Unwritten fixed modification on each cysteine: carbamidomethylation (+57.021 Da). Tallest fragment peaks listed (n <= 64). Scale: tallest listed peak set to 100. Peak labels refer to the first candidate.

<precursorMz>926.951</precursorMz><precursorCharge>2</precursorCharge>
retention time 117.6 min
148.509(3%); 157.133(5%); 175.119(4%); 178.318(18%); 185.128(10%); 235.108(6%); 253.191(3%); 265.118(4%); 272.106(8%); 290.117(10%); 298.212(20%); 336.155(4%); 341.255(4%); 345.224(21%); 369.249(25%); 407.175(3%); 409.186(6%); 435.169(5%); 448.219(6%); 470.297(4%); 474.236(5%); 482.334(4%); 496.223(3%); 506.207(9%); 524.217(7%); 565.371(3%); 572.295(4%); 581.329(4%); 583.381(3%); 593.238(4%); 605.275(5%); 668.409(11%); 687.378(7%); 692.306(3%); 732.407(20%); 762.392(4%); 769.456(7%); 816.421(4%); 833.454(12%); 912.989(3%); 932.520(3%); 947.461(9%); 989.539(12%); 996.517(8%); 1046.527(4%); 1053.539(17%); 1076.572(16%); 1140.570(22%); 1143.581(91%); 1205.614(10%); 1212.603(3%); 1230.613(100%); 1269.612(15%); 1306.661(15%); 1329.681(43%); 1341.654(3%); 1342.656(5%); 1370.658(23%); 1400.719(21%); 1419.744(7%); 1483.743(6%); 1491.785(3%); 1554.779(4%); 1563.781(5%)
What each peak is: 175.119 -> y1, 345.224 -> y3, 687.378 -> y6, 816.421 -> y7, 947.461 -> y8, 474.236 -> y8^2, 1046.527 -> y9, 1143.581 -> y10, 572.295 -> y10^2, 1230.613 -> y11, 1329.681 -> y12, 1400.719 -> y13, 1563.781 -> y14, 290.117 -> b3, 524.217 -> b5, 1212.603 -> y11-H2O, 272.106 -> b3-H2O, 435.169 -> b4-H2O, 506.207 -> b5-H2O, 605.275 -> b6-H2O, 692.306 -> b7-H2O, 496.223 -> a5, 235.108 -> int. YA, 265.118 -> int. TY, 336.155 -> int. TYA
Proposed peptide: GMTYAVSPVMENLDGLR [99%]
Matched intensity: 52% | Observed mass: 1851.887 Da
Likely also present: AIIALTESGYTPLIM(+15.99)SR (2+), giving 185.128 -> b2, 298.212 -> b3, 369.249 -> b4, 409.186 -> y3, 482.334 -> b5, 583.381 -> b6, 732.407 -> y6, 833.454 -> y7, 996.517 -> y8, 1053.539 -> y9, 1140.570 -> y10, 1269.612 -> y11, 1370.658 -> y12, 1483.743 -> y13, 1554.779 -> y14

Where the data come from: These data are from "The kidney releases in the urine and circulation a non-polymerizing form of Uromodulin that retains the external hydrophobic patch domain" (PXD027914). Conditions of this sample: organism: Homo sapiens; method: Orbitrap Fusion Lumos, trypsin digest, EThcD. The proteins were cleaved with trypsin. Acquired with HCD fragmentation.